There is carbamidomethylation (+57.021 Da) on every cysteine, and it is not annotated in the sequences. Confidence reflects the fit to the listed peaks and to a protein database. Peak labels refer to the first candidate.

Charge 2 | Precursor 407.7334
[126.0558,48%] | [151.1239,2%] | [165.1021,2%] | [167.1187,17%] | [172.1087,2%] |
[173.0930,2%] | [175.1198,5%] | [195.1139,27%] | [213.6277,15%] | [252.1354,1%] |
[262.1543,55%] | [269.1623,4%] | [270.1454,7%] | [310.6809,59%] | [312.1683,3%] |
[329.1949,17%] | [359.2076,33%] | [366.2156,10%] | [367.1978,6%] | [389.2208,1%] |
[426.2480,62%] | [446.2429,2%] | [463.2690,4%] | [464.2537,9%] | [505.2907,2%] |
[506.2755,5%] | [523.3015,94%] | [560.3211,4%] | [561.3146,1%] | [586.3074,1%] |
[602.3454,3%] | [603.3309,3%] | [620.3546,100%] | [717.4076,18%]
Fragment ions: 167.1187 [a2], 175.1198 [y1], 195.1139 [b2], 213.6277 [y4²⁺], 252.1354 [PPG internal], 262.1543 [y5²⁺], 310.6809 [y6²⁺], 312.1683 [y3-NH3], 329.1949 [y3], 359.2076 [y7²⁺], 389.2208 [b4], 426.2480 [y4], 446.2429 [PPPPG internal], 506.2755 [y5-NH3], 523.3015 [y5], 603.3309 [y6-NH3], 620.3546 [y6], 717.4076 [y7]
Ranking:
1. PPPPPPGR (confidence 99%)
PTMs: none | Formula: C38H59N11O9 | Monoisotopic mass: 813.4497 Da | Cleavages seen: 6 of 7 | Neutral mass: 813.452 Da

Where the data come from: The sample is from Homo sapiens. MS/MS fragmentation: HCD.